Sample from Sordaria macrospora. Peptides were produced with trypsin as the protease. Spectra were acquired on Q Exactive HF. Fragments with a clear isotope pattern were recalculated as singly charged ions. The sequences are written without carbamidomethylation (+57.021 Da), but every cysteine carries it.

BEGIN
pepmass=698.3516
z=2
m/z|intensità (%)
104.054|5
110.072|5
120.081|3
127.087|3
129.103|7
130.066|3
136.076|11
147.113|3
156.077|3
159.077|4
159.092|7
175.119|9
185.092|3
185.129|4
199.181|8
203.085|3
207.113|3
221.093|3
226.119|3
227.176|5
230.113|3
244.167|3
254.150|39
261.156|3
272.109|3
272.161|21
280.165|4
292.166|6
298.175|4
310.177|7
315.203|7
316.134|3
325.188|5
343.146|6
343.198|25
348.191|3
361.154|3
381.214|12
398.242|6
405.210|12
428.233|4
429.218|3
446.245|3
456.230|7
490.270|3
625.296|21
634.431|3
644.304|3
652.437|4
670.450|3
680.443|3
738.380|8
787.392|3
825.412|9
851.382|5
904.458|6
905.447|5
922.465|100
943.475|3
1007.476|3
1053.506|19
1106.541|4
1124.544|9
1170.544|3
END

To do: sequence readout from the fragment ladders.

At charge 2+, a precursor m/z of 698.3516 gives a neutral mass of 1394.689 Da.

We read the y series from the C-terminus, starting from water plus a proton (19.018):
y1 147.113: +128.095 = K
y2 261.156: +114.043 = N
y3 348.191: +87.035 = S
y4 405.210: +57.019 = G
y6 625.296: +220.086 = tentatively G + Y, order unknown
y7 738.380: +113.084 = L/I
y8 825.412: +87.032 = S
y9 922.465: +97.053 = P
y10 1053.506: +131.041 = M
y11 1124.544: +71.038 = A
Subtracting the last y ion from MH+: 271.15 = an unread stretch

b-ion series, N-terminus onward, starting at 1.007 (a proton):
b2 159.077: +158.070 = tentatively A + S, or G + T, order unknown
b3 272.161: +113.084 = L/I
b4 343.198: +71.037 = A

Sequence with mass gaps: [158.070]LAMPSL[220.086]GSNK. L is written for L/I.

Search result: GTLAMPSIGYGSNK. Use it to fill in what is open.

GT weighs 158.069, for the gap of 158.070.
GY weighs 220.085, for the gap of 220.086.
Its calculated mass is 1394.686 Da, and the precursor gives 1394.689.

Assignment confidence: near certain, 99%
Marked peaks: imm M = 104.054 | y1-H2O = 129.103 | imm Y = 136.076 | y1 = 147.113 | b2 = 159.077 | internal PS = 185.092 | internal LA = 185.129 | internal AM = 203.085 | internal GY = 221.093 | a3 = 244.167 | b3-H2O = 254.150 | y2 = 261.156 | b3 = 272.161 | internal PSI-H2O = 280.165 | internal PSI = 298.175 | a4 = 315.203 | internal MPS = 316.134 | b4-H2O = 325.188 | b4 = 343.198 | y3 = 348.191 | y4 = 405.210 | internal MPSI = 429.218 | b5-H2O = 456.230 | y6 = 625.296 | y7 = 738.380 | y8 = 825.412 | y9-H2O = 904.458 | y9 = 922.465 | y10 = 1053.506 | y11-H2O = 1106.541 | y11 = 1124.544